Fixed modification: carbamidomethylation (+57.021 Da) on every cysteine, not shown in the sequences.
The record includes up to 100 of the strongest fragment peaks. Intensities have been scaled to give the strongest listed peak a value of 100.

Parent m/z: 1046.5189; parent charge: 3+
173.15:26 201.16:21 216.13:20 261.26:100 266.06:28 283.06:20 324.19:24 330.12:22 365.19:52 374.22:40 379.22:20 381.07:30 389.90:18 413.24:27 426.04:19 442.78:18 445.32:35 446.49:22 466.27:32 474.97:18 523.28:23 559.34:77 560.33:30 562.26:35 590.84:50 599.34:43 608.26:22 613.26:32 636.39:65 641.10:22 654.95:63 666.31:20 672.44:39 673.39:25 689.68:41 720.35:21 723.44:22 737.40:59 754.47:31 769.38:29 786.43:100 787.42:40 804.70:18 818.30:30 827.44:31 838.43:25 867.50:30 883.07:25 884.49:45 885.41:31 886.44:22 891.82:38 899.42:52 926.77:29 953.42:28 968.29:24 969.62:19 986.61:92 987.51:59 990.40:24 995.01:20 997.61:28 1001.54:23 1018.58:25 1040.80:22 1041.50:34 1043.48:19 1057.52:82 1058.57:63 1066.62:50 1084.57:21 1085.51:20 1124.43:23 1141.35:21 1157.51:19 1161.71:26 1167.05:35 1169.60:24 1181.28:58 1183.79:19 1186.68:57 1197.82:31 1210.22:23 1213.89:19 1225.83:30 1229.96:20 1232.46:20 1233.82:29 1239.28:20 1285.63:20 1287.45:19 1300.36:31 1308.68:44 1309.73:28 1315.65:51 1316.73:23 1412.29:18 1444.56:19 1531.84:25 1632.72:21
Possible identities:
1. TVPPAVTGITFLS(ph)GGQSEEEASINLNAINK (70%)
2. TVPPAVTGITFLSGGQS(ph)EEEASINLNAINK (15%)
3. TVPPAVTGIT(ph)FLSGGQSEEEASINLNAINK (5%)
The peaks do not settle the modification site.
From protein: Fructose-bisphosphate aldolase A (ALDOA, P04075); Position in protein: 260-289; Species: Homo sapiens
Explained peaks (first sequence): 173.15 -> a2, 201.16 -> b2, 261.26 -> y2, 374.22 -> y3, 445.32 -> y4, 466.27 -> b5, 559.34 -> y5, 560.33 -> y5+i, 666.31 -> b7, 672.44 -> y6, 723.44 -> b8, 769.38 -> y7-NH3, 786.43 -> y7, 787.42 -> y7+i, 838.43 -> b17-H2O^2, 899.42 -> y8, 986.61 -> y9, 987.51 -> y9+i, 1018.58 -> y19-H2O^2, 1057.52 -> y10, 1058.57 -> y10+i, 1066.62 -> b11-H2O, 1084.57 -> b11, 1169.60 -> y11-NH3 or a12, 1186.68 -> y11, 1197.82 -> b12, 1233.82 -> b24^2, 1315.65 -> y12, 1316.73 -> y12+i, 1531.84 -> y14

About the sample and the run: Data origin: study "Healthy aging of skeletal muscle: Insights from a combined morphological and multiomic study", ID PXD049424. Material from Homo sapiens was analysed. Sample details: material: skeletal muscle biopsy; clinical group: healthy (no neuromuscular disorder); extract: whole tissue protein lysate, tryptic digest. For digestion, trypsin was used. The spectra come from Orbitrap Fusion Lumos, and fragmentation was by HCD. The fragment scans are low resolution (about ±0.5 m/z).